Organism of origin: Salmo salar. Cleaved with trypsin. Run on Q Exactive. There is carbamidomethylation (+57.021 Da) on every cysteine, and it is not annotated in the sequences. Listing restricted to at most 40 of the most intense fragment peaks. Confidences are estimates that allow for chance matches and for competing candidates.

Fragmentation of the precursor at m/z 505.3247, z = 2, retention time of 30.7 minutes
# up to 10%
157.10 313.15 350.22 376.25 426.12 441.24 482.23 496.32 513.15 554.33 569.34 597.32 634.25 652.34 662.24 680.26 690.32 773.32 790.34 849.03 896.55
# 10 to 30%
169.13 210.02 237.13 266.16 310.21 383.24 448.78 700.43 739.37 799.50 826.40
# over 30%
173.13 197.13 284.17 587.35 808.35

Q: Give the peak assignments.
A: 587.35 is y5; 700.43 is y6; 448.78 is y8 2+; 799.50 is y7; 310.21 is b3; 441.24 is PNTK internal; 313.15 is PNT internal; 896.55 is y8; 569.34 is y5-H2O; 376.25 is y3

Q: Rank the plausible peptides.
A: IPVIPNTKK [99%]
Probably co-isolated: SPSSGLSGYR (2+, m/z 505.75): 482.23 is y4; 652.34 is y6; 739.37 is y7; 826.40 is y8